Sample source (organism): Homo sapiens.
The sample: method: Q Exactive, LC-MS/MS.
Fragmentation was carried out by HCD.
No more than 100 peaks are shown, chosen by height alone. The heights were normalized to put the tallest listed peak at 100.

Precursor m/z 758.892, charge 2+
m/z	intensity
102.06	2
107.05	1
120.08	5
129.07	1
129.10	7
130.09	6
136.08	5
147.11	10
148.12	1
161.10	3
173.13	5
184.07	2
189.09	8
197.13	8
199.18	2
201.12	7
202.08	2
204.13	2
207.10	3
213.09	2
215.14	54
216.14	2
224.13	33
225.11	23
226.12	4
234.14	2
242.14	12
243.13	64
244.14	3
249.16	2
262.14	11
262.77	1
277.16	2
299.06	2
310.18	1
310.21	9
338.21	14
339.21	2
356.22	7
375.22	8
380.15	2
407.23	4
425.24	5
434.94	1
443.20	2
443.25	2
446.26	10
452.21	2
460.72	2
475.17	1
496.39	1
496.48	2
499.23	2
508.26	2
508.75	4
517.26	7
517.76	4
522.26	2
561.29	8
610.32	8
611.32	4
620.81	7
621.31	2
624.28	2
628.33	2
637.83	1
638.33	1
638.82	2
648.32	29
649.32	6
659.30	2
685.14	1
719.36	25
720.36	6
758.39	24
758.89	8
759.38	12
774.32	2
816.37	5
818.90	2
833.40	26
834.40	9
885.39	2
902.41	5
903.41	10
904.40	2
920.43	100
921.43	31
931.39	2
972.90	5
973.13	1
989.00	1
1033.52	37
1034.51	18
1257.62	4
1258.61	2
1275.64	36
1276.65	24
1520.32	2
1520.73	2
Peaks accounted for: y1 +K (147.11), y2 +D (262.14), y3 +L (375.22), y4 +A (446.26), y5 +D (561.29), y6 +S (648.32), y7 +A (719.36), y8 +N (833.40), y9 +S (920.43), y9++ (460.72), y10 +I (1033.52), y10++ (517.26), y12 +EL (1275.64), y12++ (638.33), y1-H2O (129.10), y1-NH3 (130.09), y8-NH3 (816.37), y9-NH3 (903.41), y9-NH3++ (452.21), y10-H2O++ (508.26), y10-NH3++ (508.75), parent++ (758.89), IS-CO internal (173.13), SN-H2O internal (184.07), IS internal (201.12), SN internal (202.08), EL-CO internal (215.14), EL internal (243.13), ELI-H2O internal (338.21), ELI internal (356.22), ELIS internal (443.25), immonium E (102.06), y1 M+1 (148.12), EL-CO internal M+1 (216.14), EL internal M+1 (244.14), ELI-H2O internal M+1 (339.21), y10++ M+1 (517.76), y6 M+1 (649.32), y7 M+1 (720.36), y8 M+1 (834.40), y9 M+1 (921.43), y10 M+1 (1034.51), y12 M+1 (1276.65)
Rank 1: LQELISNASDALDK
Conf.: high, 90%
Matched intensity: 71% | Bonds covered: 11 of 13 | Observed mass: 1515.769 Da | Residues whose order the peaks leave open: L1-Q2, E3-L4